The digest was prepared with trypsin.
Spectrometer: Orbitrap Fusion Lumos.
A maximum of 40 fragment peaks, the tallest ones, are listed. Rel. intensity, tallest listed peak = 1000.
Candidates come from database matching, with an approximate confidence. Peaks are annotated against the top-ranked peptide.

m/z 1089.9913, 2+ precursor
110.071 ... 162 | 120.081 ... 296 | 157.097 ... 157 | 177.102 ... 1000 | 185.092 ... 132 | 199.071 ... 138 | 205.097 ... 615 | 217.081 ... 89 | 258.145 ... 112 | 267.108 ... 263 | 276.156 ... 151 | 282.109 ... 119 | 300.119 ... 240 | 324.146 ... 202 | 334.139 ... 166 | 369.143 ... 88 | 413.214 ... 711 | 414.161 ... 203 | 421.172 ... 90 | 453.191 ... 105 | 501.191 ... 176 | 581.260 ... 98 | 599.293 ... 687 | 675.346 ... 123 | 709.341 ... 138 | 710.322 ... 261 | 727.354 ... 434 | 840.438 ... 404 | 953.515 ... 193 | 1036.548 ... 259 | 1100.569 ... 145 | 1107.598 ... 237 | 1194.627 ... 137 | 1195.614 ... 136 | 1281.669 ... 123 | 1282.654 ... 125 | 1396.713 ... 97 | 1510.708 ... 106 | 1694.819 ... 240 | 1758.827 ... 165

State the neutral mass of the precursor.
Subtract 1.00728 from the m/z and multiply the result by 2: 2177.968 Da.

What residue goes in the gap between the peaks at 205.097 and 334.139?
Measured gap 129.042 versus residue mass 129.043: a match to glutamate (E).

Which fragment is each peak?
276.156	y2 +EK
413.214	y3 +H
599.293	y4 +W
727.354	y5 +Q
840.438	y6 +L
953.515	y7 +L
1100.569	y8 +M(ox)
1758.827	y15
205.097	b2 +GF
334.139	b3 +E
421.172	b4 +S
258.145	y2-H2O
709.341	y5-H2O
710.322	y5-NH3
1107.598	y9-CH4SO
1194.627	y10-CH4SO
1694.819	y15-CH4SO
177.102	a2
157.097	SP-CO internal
185.092	SP internal
199.071	ES-H2O internal
217.081	ES internal
267.108	HE internal
282.109	PSD-H2O internal
300.119	PSD internal
324.146	WH internal
414.161	PSDN internal
453.191	WHE internal
501.191	PSDNS internal
110.071	H immonium
120.081	F immonium

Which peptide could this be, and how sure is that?
GFESPSDNSSAM(ox)LLQWHEK [99%]

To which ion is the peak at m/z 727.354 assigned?
You are looking at y5 at m/z 727.354, which corresponds to the last 5 residues (QWHEK), charge 1+.

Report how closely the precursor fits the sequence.
The error is -0.3 ppm, given a calculated m/z of 1089.9917.